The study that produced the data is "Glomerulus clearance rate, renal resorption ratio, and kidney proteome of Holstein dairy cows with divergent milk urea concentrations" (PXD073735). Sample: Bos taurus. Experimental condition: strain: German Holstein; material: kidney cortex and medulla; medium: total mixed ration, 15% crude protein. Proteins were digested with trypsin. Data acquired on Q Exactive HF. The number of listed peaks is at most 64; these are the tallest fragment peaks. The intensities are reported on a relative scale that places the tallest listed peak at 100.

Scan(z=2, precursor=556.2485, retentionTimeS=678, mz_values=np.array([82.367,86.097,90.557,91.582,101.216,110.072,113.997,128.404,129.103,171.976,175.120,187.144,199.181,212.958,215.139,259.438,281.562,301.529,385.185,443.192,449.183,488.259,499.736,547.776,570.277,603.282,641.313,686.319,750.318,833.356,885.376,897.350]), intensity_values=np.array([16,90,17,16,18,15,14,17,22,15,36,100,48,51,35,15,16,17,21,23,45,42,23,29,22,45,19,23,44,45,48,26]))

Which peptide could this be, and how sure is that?
TLM[+15.9949]M[+15.9949]DANQR
Estimated probability: 0.99

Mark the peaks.
Imm-L/I 86.10, y1+ 175.12, a2+ 187.14, b2+ 215.14, y7++ 449.18, y4+ 488.26, y5+ 603.28, y6-CH4SO+ 686.32, y6+ 750.32, y7-CH4SO+ 833.36, y7+ 897.35

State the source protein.
Mitochondrial enolase superfamily member 1 (ENOSF1, Q2KIA9), residues 246 to 254.

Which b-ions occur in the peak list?
b2.

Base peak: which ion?
The identity of the m/z 187.144 peak is a2+: the first 2 residues (TL), charge 1+, minus CO.